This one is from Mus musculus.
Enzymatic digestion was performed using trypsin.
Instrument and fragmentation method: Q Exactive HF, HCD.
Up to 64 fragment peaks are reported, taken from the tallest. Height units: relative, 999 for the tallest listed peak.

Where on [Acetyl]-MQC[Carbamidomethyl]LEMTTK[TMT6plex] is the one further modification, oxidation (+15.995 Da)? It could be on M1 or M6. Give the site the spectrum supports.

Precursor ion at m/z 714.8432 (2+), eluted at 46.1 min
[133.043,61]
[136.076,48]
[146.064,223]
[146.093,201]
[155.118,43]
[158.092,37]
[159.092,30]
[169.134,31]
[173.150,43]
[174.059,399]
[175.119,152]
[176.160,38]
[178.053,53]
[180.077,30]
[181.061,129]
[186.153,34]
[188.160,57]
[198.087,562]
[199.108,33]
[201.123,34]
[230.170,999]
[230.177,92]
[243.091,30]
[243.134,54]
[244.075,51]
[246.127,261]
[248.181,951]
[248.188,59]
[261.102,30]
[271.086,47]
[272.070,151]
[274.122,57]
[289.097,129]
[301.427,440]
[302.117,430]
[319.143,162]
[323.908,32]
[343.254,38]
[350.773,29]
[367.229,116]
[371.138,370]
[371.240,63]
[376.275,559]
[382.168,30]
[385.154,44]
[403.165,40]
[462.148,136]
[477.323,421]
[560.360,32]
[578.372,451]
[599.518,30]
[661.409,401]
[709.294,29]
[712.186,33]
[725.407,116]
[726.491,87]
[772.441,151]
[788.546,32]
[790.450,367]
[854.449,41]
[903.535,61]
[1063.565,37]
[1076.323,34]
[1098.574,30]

The modification is on M6: [Acetyl]-MQC[Carbamidomethyl]LEM[Oxidation]TTK[TMT6plex]. Modification at M6 explains b1 at 174.059, b2 at 302.117 and b3 at 462.148; modification at M1 does not.

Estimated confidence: 0.99
What each peak is: 230.170 whole tag, 376.275 y1, 578.372 y3, 302.117 b2, 477.323 y2, 661.409 y4-CH4SO, 174.059 b1, 790.450 y5-CH4SO, 146.064 a1, 462.148 b3, 725.407 y4, 903.535 y6-CH4SO, 133.043 imm. C(cam), 274.122 a2, 385.154 C[Carbamidomethyl]LE-H2O internal, 854.449 y5, 403.165 C[Carbamidomethyl]LE internal, 1063.565 y7-CH4SO, 560.360 y3-H2O